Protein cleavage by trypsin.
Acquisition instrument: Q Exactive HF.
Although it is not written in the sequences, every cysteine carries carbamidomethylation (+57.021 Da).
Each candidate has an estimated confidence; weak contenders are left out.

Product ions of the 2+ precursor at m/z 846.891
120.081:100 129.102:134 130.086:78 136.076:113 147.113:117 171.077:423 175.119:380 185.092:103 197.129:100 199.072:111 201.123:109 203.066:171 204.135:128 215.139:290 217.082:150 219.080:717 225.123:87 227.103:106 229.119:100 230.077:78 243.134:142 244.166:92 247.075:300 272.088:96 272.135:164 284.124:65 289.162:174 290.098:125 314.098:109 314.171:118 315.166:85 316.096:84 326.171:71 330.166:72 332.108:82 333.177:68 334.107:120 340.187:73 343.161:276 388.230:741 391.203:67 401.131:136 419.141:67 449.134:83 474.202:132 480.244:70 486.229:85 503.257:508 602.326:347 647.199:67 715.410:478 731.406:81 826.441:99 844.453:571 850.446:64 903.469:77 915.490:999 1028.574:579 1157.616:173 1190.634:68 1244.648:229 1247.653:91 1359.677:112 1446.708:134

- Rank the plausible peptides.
  DMSDSELAELVDVNR
Match confidence: high

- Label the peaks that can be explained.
  y(1)	175.119
int. SE-18	199.072
int. SD	203.066
int. EL-28	215.139
int. SE	217.082
a(2)	219.080
int. EL-18	225.123
int. EL	243.134
b(2)	247.075
int. SDS-18	272.088
y(2)-17	272.135
y(2)	289.162
int. SDS	290.098
int. DSE-18	314.098
int. ELA	314.171
b(3)-18	316.096
int. SEL	330.166
int. DSE	332.108
b(3)	334.107
y(3)	388.230
int. SDSE	419.141
b(4)	449.134
y(4)-17	486.229
y(4)	503.257
y(5)	602.326
b(6)-18	647.199
y(6)	715.410
y(7)-18	826.441
y(7)	844.453
y(8)	915.490
y(9)	1028.574
y(10)	1157.616
y(11)	1244.648
y(12)	1359.677
y(13)	1446.708

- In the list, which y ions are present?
  y1, y2, y3, y4, y5, y6, y7, y8, y9, y10, y11, y12 and y13.

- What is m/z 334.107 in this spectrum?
  m/z 334.107 is due to b(3), that is, the first 3 residues (DMS), charge 1+.

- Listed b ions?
  b2, b3 and b4.